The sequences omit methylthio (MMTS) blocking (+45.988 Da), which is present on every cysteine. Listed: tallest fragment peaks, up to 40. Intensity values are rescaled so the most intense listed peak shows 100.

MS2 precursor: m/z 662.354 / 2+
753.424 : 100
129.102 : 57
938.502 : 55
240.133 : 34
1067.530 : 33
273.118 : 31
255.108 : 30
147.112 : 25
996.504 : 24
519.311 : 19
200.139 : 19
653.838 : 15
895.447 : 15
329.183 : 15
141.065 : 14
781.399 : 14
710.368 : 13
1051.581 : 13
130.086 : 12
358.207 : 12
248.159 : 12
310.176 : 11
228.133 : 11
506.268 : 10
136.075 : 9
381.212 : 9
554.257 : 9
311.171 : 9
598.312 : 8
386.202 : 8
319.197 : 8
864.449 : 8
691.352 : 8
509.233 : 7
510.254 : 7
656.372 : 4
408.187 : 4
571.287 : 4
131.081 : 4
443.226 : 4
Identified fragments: y1 +K (147.112); y2 +T (248.159); y3 +A (319.197); y5 +SL (519.311); y6 +H (656.372); y7 +P (753.424); y9 +GQ (938.502); y10 +L (1051.581); b3 +GTN (273.118); b4 +L (386.202); b5 +G (443.226); b6 +Q (571.287); y1-H2O (129.102); y1-NH3 (130.086); y8-NH3 (864.449); b2-H2O (141.065); b3-H2O (255.108); b6-NH3 (554.257); a2 (131.081); a4 (358.207); p-NH3++ (653.838); internal NL-CO (200.139); internal NL (228.133); internal TNL-H2O (311.171); internal TNL (329.183); internal PHSLA (506.268)
Ranked matches: {"GTNLGQPHSLATK": "firm"}
Formula: C56H94N18O19
Monoisotopic mass: 1322.6943 Da
Intensity explained: 72%
Cleavages seen: 9 of 12
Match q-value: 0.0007
From protein: Small ribosomal subunit protein uS5 (RPS2, P25443)
Residues: 145-157
Peptide ends: one end was not made by the enzyme

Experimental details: In terms of species, the sample is from Saccharomyces cerevisiae. Recorded for this sample: material: whole cell lysate, affinity pulldown eluate; medium: YPD; time: mid-exponential phase. Protease used: trypsin. Tandem mass spectra were obtained on Q Exactive.